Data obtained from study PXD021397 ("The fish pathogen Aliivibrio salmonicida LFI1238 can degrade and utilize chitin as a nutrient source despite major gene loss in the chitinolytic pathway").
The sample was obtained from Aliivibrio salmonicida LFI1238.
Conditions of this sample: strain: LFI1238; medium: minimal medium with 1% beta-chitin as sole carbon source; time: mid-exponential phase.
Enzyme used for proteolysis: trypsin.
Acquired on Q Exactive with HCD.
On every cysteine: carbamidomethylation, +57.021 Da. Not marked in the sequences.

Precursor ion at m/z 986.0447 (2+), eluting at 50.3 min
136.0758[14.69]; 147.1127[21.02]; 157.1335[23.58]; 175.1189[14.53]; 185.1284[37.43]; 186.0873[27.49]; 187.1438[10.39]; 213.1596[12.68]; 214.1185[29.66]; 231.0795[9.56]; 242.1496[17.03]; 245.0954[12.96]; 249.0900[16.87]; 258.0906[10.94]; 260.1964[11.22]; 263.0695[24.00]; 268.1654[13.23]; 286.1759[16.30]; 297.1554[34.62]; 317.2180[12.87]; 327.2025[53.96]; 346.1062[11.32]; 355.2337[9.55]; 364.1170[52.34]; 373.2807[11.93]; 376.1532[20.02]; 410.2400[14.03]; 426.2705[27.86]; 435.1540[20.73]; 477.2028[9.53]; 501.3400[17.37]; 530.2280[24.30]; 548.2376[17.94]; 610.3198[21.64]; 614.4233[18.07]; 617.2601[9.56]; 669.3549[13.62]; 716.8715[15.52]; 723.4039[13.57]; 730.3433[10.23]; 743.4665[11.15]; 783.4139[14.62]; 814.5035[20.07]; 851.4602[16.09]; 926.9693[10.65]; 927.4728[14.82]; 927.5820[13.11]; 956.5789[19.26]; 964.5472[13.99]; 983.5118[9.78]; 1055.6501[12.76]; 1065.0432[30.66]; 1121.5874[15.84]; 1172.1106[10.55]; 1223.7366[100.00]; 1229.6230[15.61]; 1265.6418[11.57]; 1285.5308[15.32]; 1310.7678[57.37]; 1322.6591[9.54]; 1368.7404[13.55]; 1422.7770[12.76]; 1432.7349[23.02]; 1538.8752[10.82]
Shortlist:
1. LATM[Oxidation]DLSPAQIAEIQLIK (confidence 99%)
Modified residues: oxidation on M4 | Molecular formula: C87H151N21O28S | Monoisotopic mass: 1970.0758 Da | Precursor error: -0.5 ppm | Share of listed intensity explained: 51% | Bonds covered: 15 of 17 | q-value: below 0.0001 | From protein: Penicillin-binding protein activator LpoA (lpoA, B6ELI5) | Protein positions: 89-106 | Neutral mass: 1970.075 Da
Fragment assignments: 147.1127 y1; 157.1335 a2; 185.1284 b2; 260.1964 y2; 268.1654 b3-H2O; 286.1759 b3; 297.1554 internal-PAQ; 346.1062 internal-TM[Oxidation]D-H2O; 355.2337 internal-IQL; 364.1170 internal-TM[Oxidation]D; 373.2807 y3; 376.1532 internal-M[Oxidation]DL; 410.2400 internal-PAQI; 435.1540 internal-ATM[Oxidation]D; 477.2028 internal-TM[Oxidation]DL; 501.3400 y4; 530.2280 b5-H2O; 548.2376 b5; 610.3198 internal-PAQIAE; 614.4233 y5; 730.3433 b7-H2O; 743.4665 y6; 814.5035 y7; 927.5820 y8; 1055.6501 y9; 1223.7366 y11; 1310.7678 y12; 1538.8752 y14